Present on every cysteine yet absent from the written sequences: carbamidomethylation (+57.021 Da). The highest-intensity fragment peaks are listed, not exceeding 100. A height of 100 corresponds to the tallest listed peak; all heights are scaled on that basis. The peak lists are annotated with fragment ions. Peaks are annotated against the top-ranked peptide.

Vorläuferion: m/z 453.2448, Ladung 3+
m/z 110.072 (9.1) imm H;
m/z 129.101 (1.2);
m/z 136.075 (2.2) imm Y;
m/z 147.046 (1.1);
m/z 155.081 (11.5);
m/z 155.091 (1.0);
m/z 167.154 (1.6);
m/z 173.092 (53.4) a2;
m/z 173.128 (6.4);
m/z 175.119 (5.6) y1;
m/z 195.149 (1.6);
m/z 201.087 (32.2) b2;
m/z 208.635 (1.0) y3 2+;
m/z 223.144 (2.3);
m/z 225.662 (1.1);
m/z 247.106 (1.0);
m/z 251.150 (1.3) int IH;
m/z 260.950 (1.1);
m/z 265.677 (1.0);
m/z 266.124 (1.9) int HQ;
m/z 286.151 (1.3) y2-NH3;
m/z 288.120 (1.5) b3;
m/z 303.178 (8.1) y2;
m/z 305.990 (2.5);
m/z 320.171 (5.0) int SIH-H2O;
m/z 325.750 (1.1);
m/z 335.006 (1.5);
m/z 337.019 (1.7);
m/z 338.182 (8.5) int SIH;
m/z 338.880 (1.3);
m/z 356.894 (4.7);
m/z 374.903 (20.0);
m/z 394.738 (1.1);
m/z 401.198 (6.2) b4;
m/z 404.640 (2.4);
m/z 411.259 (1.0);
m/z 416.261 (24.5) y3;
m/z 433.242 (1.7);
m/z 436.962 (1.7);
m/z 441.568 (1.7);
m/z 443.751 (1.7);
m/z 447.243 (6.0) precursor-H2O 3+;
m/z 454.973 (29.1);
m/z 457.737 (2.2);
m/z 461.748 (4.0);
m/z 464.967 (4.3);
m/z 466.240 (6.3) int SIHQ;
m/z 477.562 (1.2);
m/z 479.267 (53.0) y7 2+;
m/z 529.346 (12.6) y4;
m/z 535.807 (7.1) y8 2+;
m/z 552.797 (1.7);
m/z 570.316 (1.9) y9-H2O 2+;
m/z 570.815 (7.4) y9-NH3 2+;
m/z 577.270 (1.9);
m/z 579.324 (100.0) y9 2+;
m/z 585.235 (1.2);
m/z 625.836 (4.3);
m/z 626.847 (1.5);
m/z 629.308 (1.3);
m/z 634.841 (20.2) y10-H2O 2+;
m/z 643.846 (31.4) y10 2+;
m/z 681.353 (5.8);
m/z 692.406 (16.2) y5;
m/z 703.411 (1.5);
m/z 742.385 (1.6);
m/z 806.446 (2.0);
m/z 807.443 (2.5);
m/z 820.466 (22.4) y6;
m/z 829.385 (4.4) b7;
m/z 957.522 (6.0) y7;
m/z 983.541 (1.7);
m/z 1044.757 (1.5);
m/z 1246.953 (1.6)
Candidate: AESIHQYLLQR
Assignment confidence: 0.99
Other possibilities: nothing close
Mods: none | Matched intensity: 76% | Measured neutral mass: 1356.713 Da | Order not fixed by the main ion series: none

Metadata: This one is from Homo sapiens. Fragmentation | HCD.